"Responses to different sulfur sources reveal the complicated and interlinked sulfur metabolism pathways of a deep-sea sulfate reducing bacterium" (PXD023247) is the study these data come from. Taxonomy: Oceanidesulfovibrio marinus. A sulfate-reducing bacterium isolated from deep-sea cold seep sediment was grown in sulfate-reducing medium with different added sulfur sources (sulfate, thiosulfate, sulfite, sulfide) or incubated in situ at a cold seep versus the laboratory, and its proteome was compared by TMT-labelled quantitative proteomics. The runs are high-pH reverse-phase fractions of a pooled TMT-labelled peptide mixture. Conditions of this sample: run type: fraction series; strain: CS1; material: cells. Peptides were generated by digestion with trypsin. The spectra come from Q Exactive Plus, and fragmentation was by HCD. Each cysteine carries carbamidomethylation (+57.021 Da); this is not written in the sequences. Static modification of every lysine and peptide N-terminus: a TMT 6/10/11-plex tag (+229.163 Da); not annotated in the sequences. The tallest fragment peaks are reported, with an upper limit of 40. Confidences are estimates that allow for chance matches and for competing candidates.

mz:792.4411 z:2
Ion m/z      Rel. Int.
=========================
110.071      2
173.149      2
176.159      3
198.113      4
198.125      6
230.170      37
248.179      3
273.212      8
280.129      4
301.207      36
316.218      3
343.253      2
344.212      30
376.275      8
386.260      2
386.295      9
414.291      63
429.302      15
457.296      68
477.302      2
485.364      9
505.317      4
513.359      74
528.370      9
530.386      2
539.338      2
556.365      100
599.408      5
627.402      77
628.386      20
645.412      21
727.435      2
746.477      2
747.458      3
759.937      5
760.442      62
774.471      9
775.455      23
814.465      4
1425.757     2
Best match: AM(+15.99)FEELIEK (weak, 50%)
Neutral mass: 1582.868 Da
Fragment ions: 230.170 intact tag, 273.212 a1, 301.207 b1, 376.275 y1, 505.317 y2, 760.442 prec-64^2